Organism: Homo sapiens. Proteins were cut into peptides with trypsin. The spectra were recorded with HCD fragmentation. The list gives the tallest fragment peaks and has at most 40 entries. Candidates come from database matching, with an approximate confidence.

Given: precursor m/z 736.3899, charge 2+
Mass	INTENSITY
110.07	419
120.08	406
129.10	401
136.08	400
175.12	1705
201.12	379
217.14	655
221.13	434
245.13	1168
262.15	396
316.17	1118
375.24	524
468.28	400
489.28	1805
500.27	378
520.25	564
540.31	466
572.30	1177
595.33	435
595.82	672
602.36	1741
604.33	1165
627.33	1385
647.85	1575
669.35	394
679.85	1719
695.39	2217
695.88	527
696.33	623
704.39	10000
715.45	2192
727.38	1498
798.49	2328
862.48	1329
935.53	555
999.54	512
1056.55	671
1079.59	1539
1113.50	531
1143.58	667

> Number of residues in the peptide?
13 residues.

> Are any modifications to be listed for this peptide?
Modified: yes (oxidation on M7).

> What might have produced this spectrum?
LSQSGHM(ox)LLNLSR, probability 0.99

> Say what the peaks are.
imm. H (110.07); y1 (175.12); b2 (201.12); y2 (262.15); y3 (375.24); y8-CH4SO++ (468.28); y4 (489.28); y8++ (500.27); y10-CH4SO++ (540.31); y10++ (572.30); y5 (602.36); y11-H2O++ (627.33); y12-CH4SO++ (647.85); y12++ (679.85); precursor-CH4SO++ (704.39); y6 (715.45); precursor-H2O++ (727.38); y7 (862.48); y8 (999.54); y9 (1056.55); y10-CH4SO (1079.59)